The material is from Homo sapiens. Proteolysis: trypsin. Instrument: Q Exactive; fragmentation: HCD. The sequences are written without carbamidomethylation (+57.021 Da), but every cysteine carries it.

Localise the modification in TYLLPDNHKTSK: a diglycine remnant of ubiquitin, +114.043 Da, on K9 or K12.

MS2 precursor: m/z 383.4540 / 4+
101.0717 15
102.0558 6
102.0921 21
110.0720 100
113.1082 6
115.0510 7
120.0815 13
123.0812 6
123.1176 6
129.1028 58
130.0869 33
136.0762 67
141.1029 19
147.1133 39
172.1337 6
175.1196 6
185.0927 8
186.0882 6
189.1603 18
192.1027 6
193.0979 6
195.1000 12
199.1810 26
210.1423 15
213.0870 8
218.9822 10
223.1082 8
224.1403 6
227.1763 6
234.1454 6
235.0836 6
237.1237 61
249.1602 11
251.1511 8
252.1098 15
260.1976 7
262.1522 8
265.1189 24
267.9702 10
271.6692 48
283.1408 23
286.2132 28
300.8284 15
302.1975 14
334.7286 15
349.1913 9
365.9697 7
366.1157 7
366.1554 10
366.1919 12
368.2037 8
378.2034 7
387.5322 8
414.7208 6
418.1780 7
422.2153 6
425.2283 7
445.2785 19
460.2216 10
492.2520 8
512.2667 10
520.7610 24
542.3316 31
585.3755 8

Modification site K9, peptide TYLLPDNHK(+114.04)TSK. Putting the modification on K9 matches y1 at 147.1133 and y2 at 234.1454; putting it on K12 does not.

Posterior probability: 99%
Identified fragments:
- 110.0720: imm H
- 129.1028: y1-H2O
- 130.0869: y1-NH3
- 136.0762: imm Y
- 147.1133: y1
- 234.1454: y2
- 237.1237: a2
- 265.1189: b2
- 378.2034: b3
- 414.7208: y6 2+
- 520.7610: y8 2+